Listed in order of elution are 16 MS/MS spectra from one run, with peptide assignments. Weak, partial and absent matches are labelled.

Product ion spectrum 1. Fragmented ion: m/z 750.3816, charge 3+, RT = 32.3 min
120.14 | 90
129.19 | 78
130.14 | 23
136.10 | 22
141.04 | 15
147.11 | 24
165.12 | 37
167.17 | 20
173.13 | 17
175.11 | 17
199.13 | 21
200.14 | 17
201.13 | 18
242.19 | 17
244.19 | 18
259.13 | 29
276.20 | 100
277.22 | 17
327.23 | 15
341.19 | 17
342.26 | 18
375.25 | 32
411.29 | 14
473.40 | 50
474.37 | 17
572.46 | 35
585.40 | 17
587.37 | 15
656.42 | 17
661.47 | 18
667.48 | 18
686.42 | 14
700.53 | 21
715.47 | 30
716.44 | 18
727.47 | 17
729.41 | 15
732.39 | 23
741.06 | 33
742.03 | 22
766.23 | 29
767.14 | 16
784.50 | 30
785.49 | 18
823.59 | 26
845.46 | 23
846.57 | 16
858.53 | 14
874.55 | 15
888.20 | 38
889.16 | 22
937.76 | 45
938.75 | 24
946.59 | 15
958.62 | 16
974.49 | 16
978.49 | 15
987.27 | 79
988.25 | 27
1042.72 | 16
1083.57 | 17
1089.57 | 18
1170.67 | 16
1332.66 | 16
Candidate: FQVVEDSLC[Carbamidomethyl]SGNKPDVPTKK isolated at M+1
Conf.: secure
Calculated mass: 2247.1205 Da; Matched intensity: 46%; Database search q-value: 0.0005
Peaks accounted for: imm(F) = 120.14 | y1-H2O = 129.19 | y1 = 147.11 | b2-NH3 = 259.13 | b2 = 276.20 | b3 = 375.25 | y4 = 473.40 | y5 = 572.46 | b5-H2O = 585.40 | y14^2 = 766.23 | y7 = 784.50 | y7 iso1 = 785.49 | y15^2 = 823.59 | y16^2 = 888.20 | y17^2 = 937.76 | y18^2 = 987.27 | y10 = 1083.57 | y11 = 1170.67

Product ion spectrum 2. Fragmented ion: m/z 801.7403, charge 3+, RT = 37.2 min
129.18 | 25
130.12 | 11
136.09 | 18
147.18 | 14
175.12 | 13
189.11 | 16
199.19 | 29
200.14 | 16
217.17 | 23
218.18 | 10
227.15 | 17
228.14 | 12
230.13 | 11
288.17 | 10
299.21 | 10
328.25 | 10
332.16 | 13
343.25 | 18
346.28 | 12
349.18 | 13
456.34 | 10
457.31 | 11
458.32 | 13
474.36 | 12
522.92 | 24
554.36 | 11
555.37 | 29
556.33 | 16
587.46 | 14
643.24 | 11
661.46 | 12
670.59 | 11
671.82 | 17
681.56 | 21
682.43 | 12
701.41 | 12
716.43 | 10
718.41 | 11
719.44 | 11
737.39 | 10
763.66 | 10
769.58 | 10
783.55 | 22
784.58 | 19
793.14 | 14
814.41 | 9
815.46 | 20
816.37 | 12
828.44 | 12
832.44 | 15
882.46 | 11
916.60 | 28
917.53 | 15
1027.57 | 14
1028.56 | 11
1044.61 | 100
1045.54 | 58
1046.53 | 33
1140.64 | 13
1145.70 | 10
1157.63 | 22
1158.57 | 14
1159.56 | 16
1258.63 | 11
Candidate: SEAVD[Carbamidomethyl]RVTELTTQTNNLQQAK
Conf.: uncertain
Runners-up: SEAVDRVTE[Carbamidomethyl]LTTQTNNLQQAK [outside chance]
Peaks accounted for (best match): y1-H2O = 129.18 | y1 = 147.18 | a2 = 189.11 | b2-H2O = 199.19 | b2 = 217.17 | y2 = 218.18 | b3 = 288.17 | y3-H2O = 328.25 | y3 = 346.28 | y4-H2O = 456.34 | y4-NH3 = 457.31 | b8^2 = 458.32 | y4 = 474.36 | b9^2 or y9^2 = 522.92 | y5 = 587.46 | y6 = 701.41 | b7 = 814.41 | y7 = 815.46 | y7 iso1 = 816.37 | y8 = 916.60 | y8 iso1 = 917.53 | b9-NH3 or y9-NH3 = 1027.57 | y9 or b9 = 1044.61 | y10 = 1145.70 | b10 = 1157.63 | b11 = 1258.63

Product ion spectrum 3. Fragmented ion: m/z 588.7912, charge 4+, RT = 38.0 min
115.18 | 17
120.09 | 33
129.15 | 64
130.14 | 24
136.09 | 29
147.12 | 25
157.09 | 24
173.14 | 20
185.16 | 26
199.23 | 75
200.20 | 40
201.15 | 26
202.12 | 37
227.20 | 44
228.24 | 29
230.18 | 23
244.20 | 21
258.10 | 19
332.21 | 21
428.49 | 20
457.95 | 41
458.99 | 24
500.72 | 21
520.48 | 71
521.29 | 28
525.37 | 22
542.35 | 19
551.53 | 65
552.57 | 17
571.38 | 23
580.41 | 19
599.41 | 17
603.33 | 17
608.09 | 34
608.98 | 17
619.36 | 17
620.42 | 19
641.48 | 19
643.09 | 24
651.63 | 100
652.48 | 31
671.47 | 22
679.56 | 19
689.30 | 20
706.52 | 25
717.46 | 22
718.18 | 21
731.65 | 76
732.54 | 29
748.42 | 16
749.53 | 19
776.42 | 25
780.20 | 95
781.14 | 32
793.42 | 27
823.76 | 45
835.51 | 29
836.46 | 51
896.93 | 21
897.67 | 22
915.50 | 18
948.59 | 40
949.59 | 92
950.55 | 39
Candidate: SNNDKFSPC[Carbamidomethyl]SLTAIRDNVNAK isolated at M+1
Conf.: secure
Calculated mass: 2350.1336 Da; Matched intensity: 39%; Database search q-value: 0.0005
Peaks accounted for: imm(F) = 120.09 | y1-H2O = 129.15 | y1 = 147.12 | b2-NH3 = 185.16 | b2 = 202.12 | y3 = 332.21 | y14^3 = 520.48 | y10^2 = 551.53 | y11^2 = 608.09 | y12^2 = 651.63 | y18^3 = 679.56 | b6-NH3 = 689.30 | y13^2 = 731.65 | b7-NH3 = 776.42 | y14^2 = 780.20 | b7 = 793.42 | y15^2 = 823.76 | y16^2 = 896.93

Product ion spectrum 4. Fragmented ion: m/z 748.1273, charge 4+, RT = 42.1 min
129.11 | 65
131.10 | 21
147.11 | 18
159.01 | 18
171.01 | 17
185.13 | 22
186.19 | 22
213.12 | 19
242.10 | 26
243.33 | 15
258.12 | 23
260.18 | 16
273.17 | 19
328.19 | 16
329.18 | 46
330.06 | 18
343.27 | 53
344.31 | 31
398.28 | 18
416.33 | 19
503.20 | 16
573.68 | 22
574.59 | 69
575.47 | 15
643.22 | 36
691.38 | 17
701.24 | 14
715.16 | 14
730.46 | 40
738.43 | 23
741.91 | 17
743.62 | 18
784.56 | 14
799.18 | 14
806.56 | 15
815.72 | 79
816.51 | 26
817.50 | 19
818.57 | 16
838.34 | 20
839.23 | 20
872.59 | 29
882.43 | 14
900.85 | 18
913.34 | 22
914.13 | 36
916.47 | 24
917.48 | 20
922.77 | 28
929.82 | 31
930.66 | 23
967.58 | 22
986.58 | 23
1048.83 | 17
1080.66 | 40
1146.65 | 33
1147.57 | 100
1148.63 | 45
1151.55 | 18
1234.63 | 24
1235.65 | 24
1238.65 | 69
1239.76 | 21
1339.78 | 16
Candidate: AADQEKSEAVDRVTELTTQTNNLQQAK isolated at M+1
Conf.: favoured
Runners-up: AADQEKSEAVDRVTELTTQTN[Deamidated]NLQQAK [outside chance]
Peaks accounted for (best match): y1-H2O = 129.11 | y1 = 147.11 | b3 = 258.12 | y3-H2O = 328.19 | b6 = 643.22 | b13-H2O^2 = 691.38 | y6 = 701.24 | b7 = 730.46 | b14-H2O^2 = 741.91 | parent-H2O^4 = 743.62 | b15-H2O^2 = 806.56 | b15^2 or y7 = 815.72 | y8 = 916.47 | b17^2 = 922.77

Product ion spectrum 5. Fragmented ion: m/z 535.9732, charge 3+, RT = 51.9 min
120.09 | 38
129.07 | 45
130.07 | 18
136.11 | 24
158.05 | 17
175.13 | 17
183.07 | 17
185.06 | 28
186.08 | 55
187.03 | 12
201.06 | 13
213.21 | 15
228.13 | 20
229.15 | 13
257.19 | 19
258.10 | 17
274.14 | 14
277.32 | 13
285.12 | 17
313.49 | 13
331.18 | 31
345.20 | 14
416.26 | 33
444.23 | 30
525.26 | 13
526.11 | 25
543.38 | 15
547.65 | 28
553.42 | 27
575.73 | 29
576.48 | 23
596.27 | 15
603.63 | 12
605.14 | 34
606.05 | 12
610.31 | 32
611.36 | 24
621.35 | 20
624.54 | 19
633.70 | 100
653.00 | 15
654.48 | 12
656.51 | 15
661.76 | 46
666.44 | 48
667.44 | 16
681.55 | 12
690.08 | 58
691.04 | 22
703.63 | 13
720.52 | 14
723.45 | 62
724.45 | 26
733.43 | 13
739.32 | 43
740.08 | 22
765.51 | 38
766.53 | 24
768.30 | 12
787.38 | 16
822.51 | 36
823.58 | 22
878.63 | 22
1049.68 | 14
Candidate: unidentified

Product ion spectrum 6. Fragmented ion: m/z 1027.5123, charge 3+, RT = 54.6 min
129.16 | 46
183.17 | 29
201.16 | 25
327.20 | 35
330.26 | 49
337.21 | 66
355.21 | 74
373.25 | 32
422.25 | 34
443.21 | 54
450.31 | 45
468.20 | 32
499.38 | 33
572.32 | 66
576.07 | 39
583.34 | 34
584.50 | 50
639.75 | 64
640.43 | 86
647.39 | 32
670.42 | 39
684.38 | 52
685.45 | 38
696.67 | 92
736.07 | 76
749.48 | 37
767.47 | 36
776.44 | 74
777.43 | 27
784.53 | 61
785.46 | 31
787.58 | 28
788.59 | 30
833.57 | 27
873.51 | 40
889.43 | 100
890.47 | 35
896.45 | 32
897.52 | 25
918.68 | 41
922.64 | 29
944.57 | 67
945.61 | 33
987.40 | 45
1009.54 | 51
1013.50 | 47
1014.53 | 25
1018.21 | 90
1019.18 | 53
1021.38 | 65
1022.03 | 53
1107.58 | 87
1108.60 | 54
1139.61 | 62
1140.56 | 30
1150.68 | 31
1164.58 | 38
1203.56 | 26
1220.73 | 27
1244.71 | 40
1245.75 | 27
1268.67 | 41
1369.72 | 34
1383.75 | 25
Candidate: NRLDAVDATGHQLISEDHYASELIQQR isolated at M+1
Conf.: probable
Calculated mass: 3078.5119 Da; Matched intensity: 33%; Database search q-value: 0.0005
Peaks accounted for: b4 = 499.38 | b11^2 = 576.07 | b13^2 = 696.67 | b7 = 784.53 | b7 iso1 = 785.46 | b15-H2O^2 = 787.58 | y13^2 = 788.59 | y7 = 873.51 | b17^2 = 918.68 | y8 = 944.57 | y8 iso1 = 945.61 | b18^2 = 987.40 | b10 = 1013.50 | b10 iso1 = 1014.53 | parent-H2O^3 = 1021.38 | y9 = 1107.58 | y9 iso1 = 1108.60 | b11 = 1150.68 | y10 = 1244.71 | y10 iso1 = 1245.75 | b23^2 = 1268.67

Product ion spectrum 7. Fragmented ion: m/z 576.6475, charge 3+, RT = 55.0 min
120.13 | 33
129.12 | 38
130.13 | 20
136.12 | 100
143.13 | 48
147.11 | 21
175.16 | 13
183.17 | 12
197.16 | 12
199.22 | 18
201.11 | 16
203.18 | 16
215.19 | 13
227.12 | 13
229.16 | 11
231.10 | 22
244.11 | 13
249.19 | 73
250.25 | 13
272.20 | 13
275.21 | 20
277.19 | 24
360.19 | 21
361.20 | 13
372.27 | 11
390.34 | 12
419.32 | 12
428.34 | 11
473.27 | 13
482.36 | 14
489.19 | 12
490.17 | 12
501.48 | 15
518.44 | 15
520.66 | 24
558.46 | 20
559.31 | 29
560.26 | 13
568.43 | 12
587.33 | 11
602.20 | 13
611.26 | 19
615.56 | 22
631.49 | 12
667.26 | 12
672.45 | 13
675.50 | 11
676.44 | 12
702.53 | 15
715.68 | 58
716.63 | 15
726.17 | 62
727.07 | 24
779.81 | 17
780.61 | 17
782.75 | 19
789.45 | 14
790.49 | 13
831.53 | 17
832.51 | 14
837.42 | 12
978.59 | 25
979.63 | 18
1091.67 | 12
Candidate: YLTEELFEALKDKK isolated at M+1
Conf.: secure
Calculated mass: 1725.9189 Da; Matched intensity: 43%; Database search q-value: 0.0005
Peaks accounted for: imm(F) = 120.13 | y1-H2O = 129.12 | imm(Y) = 136.12 | y1 = 147.11 | a2 = 249.19 | y2 = 275.21 | b2 = 277.19 | b3-H2O = 360.19 | y3-H2O = 372.27 | y3 = 390.34 | y4 = 518.44 | y5 = 631.49 | y11^2 = 675.50 | y6 = 702.53 | y12^2 = 726.17 | y13^2 = 782.75 | y7 = 831.53 | y8 = 978.59 | y8 iso1 = 979.63 | y9 = 1091.67

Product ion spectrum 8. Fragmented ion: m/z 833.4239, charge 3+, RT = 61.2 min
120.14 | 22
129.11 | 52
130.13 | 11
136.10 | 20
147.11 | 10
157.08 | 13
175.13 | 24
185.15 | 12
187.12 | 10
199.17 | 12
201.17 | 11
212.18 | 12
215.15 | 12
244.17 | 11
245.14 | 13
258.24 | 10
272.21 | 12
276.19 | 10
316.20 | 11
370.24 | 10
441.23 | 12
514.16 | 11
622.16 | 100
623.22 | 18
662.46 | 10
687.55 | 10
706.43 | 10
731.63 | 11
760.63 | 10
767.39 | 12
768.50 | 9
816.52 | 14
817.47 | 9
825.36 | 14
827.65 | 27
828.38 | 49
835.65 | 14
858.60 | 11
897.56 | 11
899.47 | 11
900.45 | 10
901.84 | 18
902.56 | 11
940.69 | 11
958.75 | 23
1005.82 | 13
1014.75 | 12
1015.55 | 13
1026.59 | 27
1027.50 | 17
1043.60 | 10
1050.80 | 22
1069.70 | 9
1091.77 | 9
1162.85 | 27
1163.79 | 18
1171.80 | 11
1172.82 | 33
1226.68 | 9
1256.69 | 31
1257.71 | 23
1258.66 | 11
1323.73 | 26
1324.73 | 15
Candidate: [Carbamidomethyl]-RVGELSAELEDLRNQLEQADR
Conf.: outside chance
Runners-up: RVGE[Carbamidomethyl]LSAELEDLRNQLEQADR [outside chance]
Peaks accounted for (best match): y1-H2O or b2^2 = 157.08 | y1 = 175.13 | y4^2 = 245.14 | y2-H2O = 272.21 | b3 = 370.24 | y10^2 = 622.16 | parent-H2O^3 = 827.65 | b8 = 899.47 | b17^2 = 1005.82 | b18^2 = 1069.70 | b20^2 = 1162.85 | b11 = 1256.69 | b11 iso1 = 1257.71

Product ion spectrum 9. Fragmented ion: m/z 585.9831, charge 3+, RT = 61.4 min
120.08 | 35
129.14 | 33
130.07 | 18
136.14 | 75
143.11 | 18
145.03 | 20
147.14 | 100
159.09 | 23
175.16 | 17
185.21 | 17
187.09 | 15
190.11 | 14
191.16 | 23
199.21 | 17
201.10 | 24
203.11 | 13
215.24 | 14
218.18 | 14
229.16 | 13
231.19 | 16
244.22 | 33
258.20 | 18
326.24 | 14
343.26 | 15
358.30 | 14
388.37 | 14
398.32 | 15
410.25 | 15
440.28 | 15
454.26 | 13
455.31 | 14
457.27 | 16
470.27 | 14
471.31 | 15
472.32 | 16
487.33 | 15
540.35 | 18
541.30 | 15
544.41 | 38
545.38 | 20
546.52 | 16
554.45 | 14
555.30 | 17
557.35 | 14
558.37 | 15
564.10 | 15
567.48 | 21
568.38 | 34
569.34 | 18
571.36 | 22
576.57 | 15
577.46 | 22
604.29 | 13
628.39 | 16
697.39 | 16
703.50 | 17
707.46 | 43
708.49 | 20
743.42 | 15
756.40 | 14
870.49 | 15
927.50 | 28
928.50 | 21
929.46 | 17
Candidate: TESIGLGGLGYYGVAVAK isolated at M+1
Conf.: secure
Calculated mass: 1753.9251 Da; Matched intensity: 37%; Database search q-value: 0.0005
Peaks accounted for: y1-H2O = 129.14 | imm(Y) = 136.14 | y1 = 147.14 | a2 = 203.11 | y2 = 218.18 | b2 = 231.19 | y5^2 = 244.22 | y4 = 388.37 | b5-H2O or y5-NH3 = 470.27 | y5 = 487.33 | y6 = 544.41 | b8-H2O = 697.39 | y7 = 707.46 | y7 iso1 = 708.49 | y8 = 870.49 | y9 = 927.50

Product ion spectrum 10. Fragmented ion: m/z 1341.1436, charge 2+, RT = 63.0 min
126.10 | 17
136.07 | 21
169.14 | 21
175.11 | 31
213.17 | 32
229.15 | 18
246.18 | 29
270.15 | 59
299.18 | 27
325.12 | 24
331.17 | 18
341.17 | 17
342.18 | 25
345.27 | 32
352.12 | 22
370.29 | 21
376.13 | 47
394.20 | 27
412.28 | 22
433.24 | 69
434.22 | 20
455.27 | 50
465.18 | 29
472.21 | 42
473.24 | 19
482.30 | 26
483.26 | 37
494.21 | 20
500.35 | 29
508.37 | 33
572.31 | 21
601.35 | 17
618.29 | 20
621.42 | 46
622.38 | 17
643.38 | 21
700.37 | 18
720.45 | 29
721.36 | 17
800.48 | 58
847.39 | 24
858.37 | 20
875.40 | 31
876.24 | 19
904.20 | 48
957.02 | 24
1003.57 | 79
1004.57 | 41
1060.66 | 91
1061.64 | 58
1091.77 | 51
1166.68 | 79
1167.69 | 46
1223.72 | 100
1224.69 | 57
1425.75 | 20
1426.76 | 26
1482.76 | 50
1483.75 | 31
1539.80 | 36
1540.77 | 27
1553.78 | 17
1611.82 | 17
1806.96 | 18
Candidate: ASNGGLPDYPVAGGSD[Carbamidomethyl]YPGEVLYVAR
Conf.: uncertain
Runners-up: ASNGGLPDYPVAGGSDYPGE[Carbamidomethyl]VLYVAR [outside chance]
Peaks accounted for (best match): imm(Y) = 136.07 | y1 = 175.11 | y2-NH3 = 229.15 | y2 = 246.18 | y3 = 345.27 | b5-NH3 = 370.29 | b6-H2O = 482.30 | b6-NH3 = 483.26 | b6 = 500.35 | y4 = 508.37 | y5 = 621.42 | y5 iso1 = 622.38 | y6 = 720.45 | y6 iso1 = 721.36 | a9 = 847.39 | b9-NH3 = 858.37 | b9 = 875.40 | b9 iso1 = 876.24 | y17^2 = 904.20 | y9 = 1003.57 | y9 iso1 = 1004.57 | y20^2 = 1091.77 | y10 = 1166.68 | y10 iso1 = 1167.69 | y12 = 1425.75 | y13 = 1482.76 | y13 iso1 = 1483.75 | y14 = 1539.80 | y14 iso1 = 1540.77 | y17 = 1806.96

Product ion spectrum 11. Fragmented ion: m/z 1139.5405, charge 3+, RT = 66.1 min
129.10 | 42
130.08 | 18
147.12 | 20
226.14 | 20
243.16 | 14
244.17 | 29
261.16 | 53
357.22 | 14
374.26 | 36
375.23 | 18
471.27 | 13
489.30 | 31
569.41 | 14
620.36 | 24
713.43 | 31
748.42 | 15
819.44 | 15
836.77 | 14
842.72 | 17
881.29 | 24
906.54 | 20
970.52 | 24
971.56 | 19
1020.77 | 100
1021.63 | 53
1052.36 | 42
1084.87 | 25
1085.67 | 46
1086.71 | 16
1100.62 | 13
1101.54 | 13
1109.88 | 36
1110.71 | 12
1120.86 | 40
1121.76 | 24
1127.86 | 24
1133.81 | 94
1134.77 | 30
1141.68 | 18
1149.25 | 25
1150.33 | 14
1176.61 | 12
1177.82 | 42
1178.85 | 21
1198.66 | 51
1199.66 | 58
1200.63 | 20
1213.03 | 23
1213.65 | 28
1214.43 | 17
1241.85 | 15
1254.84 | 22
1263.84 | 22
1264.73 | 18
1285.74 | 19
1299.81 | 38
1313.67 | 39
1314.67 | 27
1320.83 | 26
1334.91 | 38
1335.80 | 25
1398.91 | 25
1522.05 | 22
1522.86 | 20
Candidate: ARNELEQELDDLNDRLDEAGGATAAQMDLNK isolated at M+1
Conf.: probable
Runners-up: ARNELEQELDDLN[Deamidated]DRLDEAGGATAAQMDLNK [outside chance]
Calculated mass: 3414.5958 Da; Matched intensity: 57%; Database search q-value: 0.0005
Peaks accounted for (best match): y1-H2O = 129.10 | y1 = 147.12 | y2-H2O = 243.16 | y2-NH3 = 244.17 | y2 = 261.16 | y3-NH3 or b6^2 = 357.22 | y3 = 374.26 | b4 = 471.27 | y4 = 489.30 | y5 = 620.36 | b6 = 713.43 | y6 = 748.42 | y7 = 819.44 | y17^2 = 881.29 | b15^2 = 906.54 | b8 = 970.52 | b8 iso1 = 971.56 | b17^2 = 1020.77 | y20^2 = 1052.36 | y21-H2O^2 = 1100.62 | y11-H2O = 1101.54 | y21^2 = 1109.88 | b19^2 = 1120.86 | b20^2 = 1149.25 | y12 = 1176.61 | b21^2 = 1177.82 | b10 = 1198.66 | b22^2 = 1213.03 | b23-H2O^2 = 1254.84 | b23^2 = 1263.84 | b11 = 1313.67 | b11 iso1 = 1314.67 | b25^2 = 1334.91 | b26^2 = 1398.91 | b28^2 = 1522.05

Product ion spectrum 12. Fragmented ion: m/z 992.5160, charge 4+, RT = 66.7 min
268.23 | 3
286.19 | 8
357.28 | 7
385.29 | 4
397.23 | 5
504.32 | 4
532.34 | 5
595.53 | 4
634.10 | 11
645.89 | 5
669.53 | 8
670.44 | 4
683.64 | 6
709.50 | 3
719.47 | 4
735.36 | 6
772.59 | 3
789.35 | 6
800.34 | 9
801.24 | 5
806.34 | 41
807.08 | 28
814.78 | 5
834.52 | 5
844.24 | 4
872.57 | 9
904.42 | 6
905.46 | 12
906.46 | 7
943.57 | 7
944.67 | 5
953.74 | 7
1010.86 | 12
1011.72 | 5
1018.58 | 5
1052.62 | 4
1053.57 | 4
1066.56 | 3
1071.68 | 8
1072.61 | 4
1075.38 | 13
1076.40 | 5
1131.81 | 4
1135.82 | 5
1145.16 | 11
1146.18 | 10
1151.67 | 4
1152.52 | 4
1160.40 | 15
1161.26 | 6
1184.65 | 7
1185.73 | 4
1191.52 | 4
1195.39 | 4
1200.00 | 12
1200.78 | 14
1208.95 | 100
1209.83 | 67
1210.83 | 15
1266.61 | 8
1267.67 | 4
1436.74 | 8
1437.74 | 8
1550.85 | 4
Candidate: LGDVFPVNHTADVAIPGLENYDDLSKLQATLRGPNSK isolated at M+2
Conf.: probable
Calculated mass: 3964.0330 Da; Matched intensity: 50%; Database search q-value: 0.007
Peaks accounted for: b3-H2O = 268.23 | b3 = 286.19 | a4 = 357.28 | b4 = 385.29 | a5 = 504.32 | b5 = 532.34 | b12^2 = 634.10 | y22-H2O^3 = 800.34 | y22^3 = 806.34 | y8 = 872.57 | y9 = 943.57 | y18^2 = 1010.86 | a10 = 1052.62 | y10-H2O = 1053.57 | y10 = 1071.68 | y10 iso1 = 1072.61 | y19^2 = 1075.38 | y20^2 = 1131.81 | b11 = 1151.67 | y21^2 = 1160.40 | y11 = 1184.65 | y11 iso1 = 1185.73 | y22^2 = 1208.95 | b12 = 1266.61 | b12 iso1 = 1267.67 | b14 = 1436.74 | b14 iso1 = 1437.74

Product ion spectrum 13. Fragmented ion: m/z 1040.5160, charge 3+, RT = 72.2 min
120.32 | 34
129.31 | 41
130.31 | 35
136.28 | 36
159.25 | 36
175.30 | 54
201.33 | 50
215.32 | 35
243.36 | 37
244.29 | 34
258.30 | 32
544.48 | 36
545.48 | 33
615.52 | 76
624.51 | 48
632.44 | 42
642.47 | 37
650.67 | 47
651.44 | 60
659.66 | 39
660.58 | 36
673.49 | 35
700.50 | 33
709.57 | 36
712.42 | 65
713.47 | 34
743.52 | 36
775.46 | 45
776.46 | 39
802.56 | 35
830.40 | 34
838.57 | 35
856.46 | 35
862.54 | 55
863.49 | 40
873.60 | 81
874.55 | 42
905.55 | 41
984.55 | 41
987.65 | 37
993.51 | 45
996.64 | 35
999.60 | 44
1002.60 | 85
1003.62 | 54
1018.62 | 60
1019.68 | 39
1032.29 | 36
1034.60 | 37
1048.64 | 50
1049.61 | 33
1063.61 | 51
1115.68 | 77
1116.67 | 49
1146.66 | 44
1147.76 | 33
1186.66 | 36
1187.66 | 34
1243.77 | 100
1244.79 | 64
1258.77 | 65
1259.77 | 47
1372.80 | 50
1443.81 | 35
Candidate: LEM[Oxidation]EKEELQTAVEEAEGALEAEEGKVLK isolated at M+1
Conf.: secure
Calculated mass: 3117.5275 Da; Matched intensity: 41%; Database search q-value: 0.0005
Peaks accounted for: y5 = 544.48 | b10^2 = 624.51 | y6 = 673.49 | b12^2 = 709.57 | y7 = 802.56 | b14^2 = 838.57 | y8 = 873.60 | y8 iso1 = 874.55 | b7 = 905.55 | y9 = 1002.60 | y9 iso1 = 1003.62 | b8 = 1018.62 | b8 iso1 = 1019.68 | parent-H2O^3 = 1034.60 | y10 = 1115.68 | y10 iso1 = 1116.67 | b9 = 1146.66 | b9 iso1 = 1147.76 | y11 = 1186.66 | y11 iso1 = 1187.66 | y12 = 1243.77 | y12 iso1 = 1244.79 | y13 = 1372.80 | y14 = 1443.81

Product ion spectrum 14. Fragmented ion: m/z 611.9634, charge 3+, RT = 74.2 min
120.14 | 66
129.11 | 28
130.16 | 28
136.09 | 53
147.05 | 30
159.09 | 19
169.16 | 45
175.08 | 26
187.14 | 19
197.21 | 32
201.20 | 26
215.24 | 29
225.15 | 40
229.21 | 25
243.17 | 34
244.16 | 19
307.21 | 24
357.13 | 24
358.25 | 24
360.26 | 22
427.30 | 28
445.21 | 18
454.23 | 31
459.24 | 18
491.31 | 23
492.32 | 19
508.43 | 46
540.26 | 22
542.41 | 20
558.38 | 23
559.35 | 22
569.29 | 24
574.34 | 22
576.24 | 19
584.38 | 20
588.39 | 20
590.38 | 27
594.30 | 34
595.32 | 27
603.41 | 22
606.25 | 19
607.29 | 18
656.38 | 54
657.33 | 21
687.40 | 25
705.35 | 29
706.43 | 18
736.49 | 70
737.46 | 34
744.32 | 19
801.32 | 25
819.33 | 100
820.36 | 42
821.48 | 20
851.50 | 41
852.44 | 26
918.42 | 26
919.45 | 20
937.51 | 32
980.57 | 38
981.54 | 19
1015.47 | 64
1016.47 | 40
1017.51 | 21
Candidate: IDVETFLPVYSDFC[Carbamidomethyl]K isolated at M+1
Conf.: secure
Calculated mass: 1831.8702 Da; Matched intensity: 43%; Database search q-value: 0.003
Peaks accounted for: imm(F) = 120.14 | y1-H2O = 129.11 | imm(Y) = 136.09 | y1 = 147.05 | a2 = 201.20 | b2 = 229.21 | y2 = 307.21 | y3 = 454.23 | y8^2 = 508.43 | b5-H2O = 540.26 | b5 = 558.38 | y4 = 569.29 | y5 = 656.38 | y5 iso1 = 657.33 | b6-H2O = 687.40 | b6 = 705.35 | y6-H2O = 801.32 | y6 = 819.33 | y6 iso1 = 820.36 | y7 = 918.42 | y8 = 1015.47 | y8 iso1 = 1016.47

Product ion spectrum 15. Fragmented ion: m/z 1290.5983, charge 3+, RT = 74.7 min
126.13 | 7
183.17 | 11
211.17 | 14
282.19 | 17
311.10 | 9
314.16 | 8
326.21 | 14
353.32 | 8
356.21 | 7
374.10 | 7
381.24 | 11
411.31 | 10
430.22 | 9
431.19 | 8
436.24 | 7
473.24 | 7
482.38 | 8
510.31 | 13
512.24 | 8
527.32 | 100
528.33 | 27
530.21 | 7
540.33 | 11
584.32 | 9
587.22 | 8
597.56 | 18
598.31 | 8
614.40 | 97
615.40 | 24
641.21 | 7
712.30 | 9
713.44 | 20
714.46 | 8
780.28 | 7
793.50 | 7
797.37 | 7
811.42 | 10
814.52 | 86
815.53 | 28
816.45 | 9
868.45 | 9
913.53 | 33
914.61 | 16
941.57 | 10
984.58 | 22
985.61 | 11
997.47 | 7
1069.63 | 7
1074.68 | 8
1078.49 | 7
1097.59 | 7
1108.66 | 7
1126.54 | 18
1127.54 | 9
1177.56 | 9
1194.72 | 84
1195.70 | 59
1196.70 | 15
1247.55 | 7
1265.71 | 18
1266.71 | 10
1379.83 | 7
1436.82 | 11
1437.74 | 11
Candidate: not identified

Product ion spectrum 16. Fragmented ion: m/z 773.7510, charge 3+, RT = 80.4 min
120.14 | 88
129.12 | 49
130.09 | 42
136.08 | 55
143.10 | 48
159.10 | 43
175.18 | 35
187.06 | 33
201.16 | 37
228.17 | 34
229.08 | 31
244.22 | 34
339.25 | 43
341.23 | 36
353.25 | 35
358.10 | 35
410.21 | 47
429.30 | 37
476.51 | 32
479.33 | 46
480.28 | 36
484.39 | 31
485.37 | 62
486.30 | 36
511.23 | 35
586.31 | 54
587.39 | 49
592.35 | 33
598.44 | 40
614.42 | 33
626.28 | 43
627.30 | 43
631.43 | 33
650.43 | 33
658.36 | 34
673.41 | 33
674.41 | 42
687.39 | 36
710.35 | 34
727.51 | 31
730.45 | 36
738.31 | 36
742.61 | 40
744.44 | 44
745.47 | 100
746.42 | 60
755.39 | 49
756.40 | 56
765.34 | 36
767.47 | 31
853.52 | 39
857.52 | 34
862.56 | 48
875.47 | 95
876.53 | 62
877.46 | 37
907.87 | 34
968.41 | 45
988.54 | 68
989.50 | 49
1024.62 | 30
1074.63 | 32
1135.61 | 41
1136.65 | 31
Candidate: ADTATGNILLNVFLTSTTPVNR isolated at M+1
Conf.: secure
Calculated mass: 2317.2278 Da; Matched intensity: 31%; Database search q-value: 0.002
Peaks accounted for: imm(F) = 120.14 | a2 = 159.10 | y1 = 175.18 | b2 = 187.06 | y4 = 485.37 | y5 = 586.31 | b12^2 = 592.35 | y6 = 687.39 | b8 = 744.44 | parent-H2O^3 = 767.47 | b9 = 857.52 | y8 = 875.47 | y8 iso1 = 876.53 | y9 = 988.54 | y9 iso1 = 989.50 | y10 = 1135.61 | y10 iso1 = 1136.65

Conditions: Sample source (organism): Exaiptasia diaphana. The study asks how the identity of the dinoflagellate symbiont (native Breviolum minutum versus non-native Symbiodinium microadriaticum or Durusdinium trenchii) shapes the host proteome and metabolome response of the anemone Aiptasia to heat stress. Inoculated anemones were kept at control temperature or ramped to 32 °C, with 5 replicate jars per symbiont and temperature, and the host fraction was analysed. Sample details: material: host tissue fraction (symbionts removed). Proteins were subjected to digestion with trypsin. These are HCD spectra acquired on Orbitrap Fusion Lumos. Fragment masses are of low resolution, good to about 0.5 m/z.